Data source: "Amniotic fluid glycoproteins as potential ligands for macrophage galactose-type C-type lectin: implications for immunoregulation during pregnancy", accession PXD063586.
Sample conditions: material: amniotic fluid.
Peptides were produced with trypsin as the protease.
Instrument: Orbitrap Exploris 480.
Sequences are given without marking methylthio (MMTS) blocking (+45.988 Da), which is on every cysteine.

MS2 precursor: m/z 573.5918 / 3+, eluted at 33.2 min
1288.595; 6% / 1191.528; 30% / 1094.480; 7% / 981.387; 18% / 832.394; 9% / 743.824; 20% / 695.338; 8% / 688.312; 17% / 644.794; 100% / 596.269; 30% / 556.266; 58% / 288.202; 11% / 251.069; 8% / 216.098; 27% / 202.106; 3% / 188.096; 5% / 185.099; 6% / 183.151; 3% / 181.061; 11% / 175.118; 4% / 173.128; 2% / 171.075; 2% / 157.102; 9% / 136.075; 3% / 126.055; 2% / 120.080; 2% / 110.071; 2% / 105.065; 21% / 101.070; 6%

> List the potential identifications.
- SQQSPPLCHDYELR (confidence 99%)

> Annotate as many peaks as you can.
{"644.79": "y(10)^2", "596.27": "y(9)^2", "1191.53": "y(9)", "216.10": "b(2)", "743.82": "y(12)-NH3^2", "981.39": "y(7)", "688.31": "y(11)^2", "288.20": "y(2)", "832.39": "y(6)", "695.34": "y(5)", "1094.48": "y(8)", "101.07": "imm. Q", "1288.60": "y(10)", "175.12": "y(1)", "136.08": "imm. Y", "110.07": "imm. H"}

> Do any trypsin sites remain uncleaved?
No site was missed.